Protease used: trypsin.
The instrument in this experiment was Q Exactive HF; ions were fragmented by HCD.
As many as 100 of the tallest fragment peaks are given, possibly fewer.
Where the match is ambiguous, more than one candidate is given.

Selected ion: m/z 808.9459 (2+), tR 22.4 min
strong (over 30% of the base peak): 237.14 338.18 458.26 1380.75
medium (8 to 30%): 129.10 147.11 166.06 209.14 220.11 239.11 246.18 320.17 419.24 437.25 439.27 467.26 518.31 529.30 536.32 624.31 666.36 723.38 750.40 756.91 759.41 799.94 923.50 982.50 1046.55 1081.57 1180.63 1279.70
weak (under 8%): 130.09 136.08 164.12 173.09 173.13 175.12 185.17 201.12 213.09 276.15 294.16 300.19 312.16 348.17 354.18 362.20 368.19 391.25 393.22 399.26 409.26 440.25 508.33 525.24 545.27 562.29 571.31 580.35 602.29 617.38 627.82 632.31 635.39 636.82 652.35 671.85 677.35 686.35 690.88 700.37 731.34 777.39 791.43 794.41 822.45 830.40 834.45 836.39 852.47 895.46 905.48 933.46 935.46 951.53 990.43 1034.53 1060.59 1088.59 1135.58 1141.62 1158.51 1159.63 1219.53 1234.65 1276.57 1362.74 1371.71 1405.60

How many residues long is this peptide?
It has 15 residues.

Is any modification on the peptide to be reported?
No reportable modification.

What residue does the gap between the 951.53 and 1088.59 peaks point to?
Gap: 137.06 | Match: histidine (H) | Residue mass: 137.06

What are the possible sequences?
VHTVVVSTQHAPDVK (prob. 99%)

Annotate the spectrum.
- y1-H2O, 129.10
- y1-NH3, 130.09
- y1, 147.11
- int(TV-CO), 173.13
- int(TV), 201.12
- a2, 209.14
- int(PD), 213.09
- b2, 237.14
- int(HT), 239.11
- y2, 246.18
- int(TVV), 300.19
- int(PDV), 312.16
- b3-H2O, 320.17
- b3, 338.18
- int(TVVV), 399.26
- a4, 409.26
- b4-H2O, 419.24
- b4, 437.25
- y4-H2O, 440.25
- y4, 458.26
- b9-H2O(2+), 467.26
- a5, 508.33
- b5-H2O, 518.31
- y5, 529.30
- b5, 536.32
- b11-H2O(2+), 571.31
- b6-H2O, 617.38
- b6, 635.39
- y6, 666.36
- b13-H2O(2+), 677.35
- b13(2+), 686.35
- y13(2+), 690.88
- y14-H2O(2+), 750.40
- y14(2+), 759.41
- y7-NH3, 777.39
- y7, 794.41
- precursor-H2O(2+), 799.94
- y8, 895.46
- b9, 951.53
- y9, 982.50
- a10, 1060.59
- y10, 1081.57
- b10, 1088.59
- b11-H2O, 1141.62
- b11, 1159.63
- y11, 1180.63
- y12, 1279.70
- y13-H2O, 1362.74
- b13, 1371.71
- y13, 1380.75

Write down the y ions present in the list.
y1, y2, y4, y5, y6, y7, y8, y9, y10, y11, y12, y13 and y14.

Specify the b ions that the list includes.
b2, b3, b4, b5, b6, b9, b10, b11 and b13.

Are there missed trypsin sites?
No missed cleavages.

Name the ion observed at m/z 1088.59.
What appears at m/z 1088.59 is b10, namely the first 10 residues (VHTVVVSTQH), charge 1+.